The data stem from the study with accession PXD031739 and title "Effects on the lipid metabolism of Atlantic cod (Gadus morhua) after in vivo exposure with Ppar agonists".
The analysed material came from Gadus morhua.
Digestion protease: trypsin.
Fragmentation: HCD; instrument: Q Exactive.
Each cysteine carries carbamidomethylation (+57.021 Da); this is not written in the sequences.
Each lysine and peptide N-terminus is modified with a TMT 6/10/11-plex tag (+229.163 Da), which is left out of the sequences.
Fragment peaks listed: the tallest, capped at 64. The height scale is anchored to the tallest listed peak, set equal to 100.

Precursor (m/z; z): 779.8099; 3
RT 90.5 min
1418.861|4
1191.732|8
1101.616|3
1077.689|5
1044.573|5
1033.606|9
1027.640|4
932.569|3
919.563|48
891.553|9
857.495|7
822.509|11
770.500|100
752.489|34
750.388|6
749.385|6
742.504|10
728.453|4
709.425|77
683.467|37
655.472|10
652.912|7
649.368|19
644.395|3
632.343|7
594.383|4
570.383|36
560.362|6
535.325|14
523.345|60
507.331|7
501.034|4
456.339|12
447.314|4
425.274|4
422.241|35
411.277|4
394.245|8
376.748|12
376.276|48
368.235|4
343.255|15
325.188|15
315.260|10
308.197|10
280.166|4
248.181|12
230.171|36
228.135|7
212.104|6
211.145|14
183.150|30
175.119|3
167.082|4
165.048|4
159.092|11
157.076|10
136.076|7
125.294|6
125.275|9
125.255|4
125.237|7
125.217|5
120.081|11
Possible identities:
* ILNLSPPLNLNPIWFK (almost certain)
Mods: only the fixed ones; Elemental formula: C108[13C]8H183N23[15N]2O25; Precursor error: +2.3 ppm; Matched intensity: 79%; Bonds covered: 13 of 15; Protein's organism: Gadus morhua; Peptide ends: one end was not made by the enzyme; Order not fixed by the main ion series: P6-L8
Fragment matches: y1 376.276; y2 523.345; y3 709.425; y4 822.509; y5 919.563; y6 1033.606; b1 343.255; b2 456.339; b3 570.383; b4 683.467; b5 770.500; b8 1077.689; b9 1191.732; b11 1418.861; b5-H2O 752.489; a1 315.260; a4 655.472; a5 742.504; internal PL-CO 183.150; internal PL 211.145; internal NP 212.104; internal LN 228.135; internal PPL 308.197; internal PLN 325.188; internal PPLN 422.241; internal PPLNL 535.325; internal PPLNLN 649.368; Imm-F 120.081; Imm-W 159.092; cleaved tag 230.171